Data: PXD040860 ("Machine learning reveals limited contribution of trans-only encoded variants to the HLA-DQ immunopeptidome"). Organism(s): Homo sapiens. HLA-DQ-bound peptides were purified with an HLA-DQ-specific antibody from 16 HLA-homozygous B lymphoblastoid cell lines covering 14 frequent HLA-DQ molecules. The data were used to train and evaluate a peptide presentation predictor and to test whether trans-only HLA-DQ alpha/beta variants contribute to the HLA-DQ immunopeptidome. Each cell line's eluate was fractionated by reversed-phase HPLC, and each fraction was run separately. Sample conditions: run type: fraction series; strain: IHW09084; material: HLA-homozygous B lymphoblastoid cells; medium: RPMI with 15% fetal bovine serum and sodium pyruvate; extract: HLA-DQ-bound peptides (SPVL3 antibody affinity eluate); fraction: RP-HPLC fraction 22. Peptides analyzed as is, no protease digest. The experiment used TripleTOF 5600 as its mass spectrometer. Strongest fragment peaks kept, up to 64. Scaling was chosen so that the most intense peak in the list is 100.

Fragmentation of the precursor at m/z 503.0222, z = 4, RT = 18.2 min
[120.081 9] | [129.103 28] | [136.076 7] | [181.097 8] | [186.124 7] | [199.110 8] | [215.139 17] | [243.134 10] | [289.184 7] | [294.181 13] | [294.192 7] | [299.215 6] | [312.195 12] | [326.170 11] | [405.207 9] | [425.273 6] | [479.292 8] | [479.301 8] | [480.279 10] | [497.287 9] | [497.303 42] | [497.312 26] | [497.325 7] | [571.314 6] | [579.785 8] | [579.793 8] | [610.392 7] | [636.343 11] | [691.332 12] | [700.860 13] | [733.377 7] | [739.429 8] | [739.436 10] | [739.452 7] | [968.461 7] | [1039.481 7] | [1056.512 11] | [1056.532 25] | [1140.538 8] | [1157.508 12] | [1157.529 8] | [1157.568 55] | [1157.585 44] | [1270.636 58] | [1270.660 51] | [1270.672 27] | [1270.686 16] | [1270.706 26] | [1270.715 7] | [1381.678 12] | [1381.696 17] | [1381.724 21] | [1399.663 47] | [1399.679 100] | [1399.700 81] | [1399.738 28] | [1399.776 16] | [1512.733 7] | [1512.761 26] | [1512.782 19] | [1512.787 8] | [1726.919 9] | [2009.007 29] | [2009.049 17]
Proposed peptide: GKPTIIEITAYNRRTFE
Assignment confidence: 85%
Elemental formula: C90H145N25O27; Calculated monoisotopic mass: 2008.0742 Da; Precursor error: -7.2 ppm; Bonds covered: 7 of 16; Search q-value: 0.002; Precursor neutral mass: 2008.060 Da; Residues the ladder does not order: G1-K2, T4-I5, A10-E17
Peak identities: 120.08 = Imm-F, 136.08 = Imm-Y, 186.12 = b2, 294.18 = internal-PTI-18, 312.20 = internal-PTI, 479.30 = b5-18, 480.28 = b5-17, 497.31 = b5, 610.39 = b6, 739.44 = b7, 968.46 = y7-17, 1056.53 = y8, 1140.54 = y9-17, 1157.57 = y9, 1270.66 = y10, 1381.68 = y11-18, 1399.70 = y11, 1512.78 = y12, 1726.92 = y14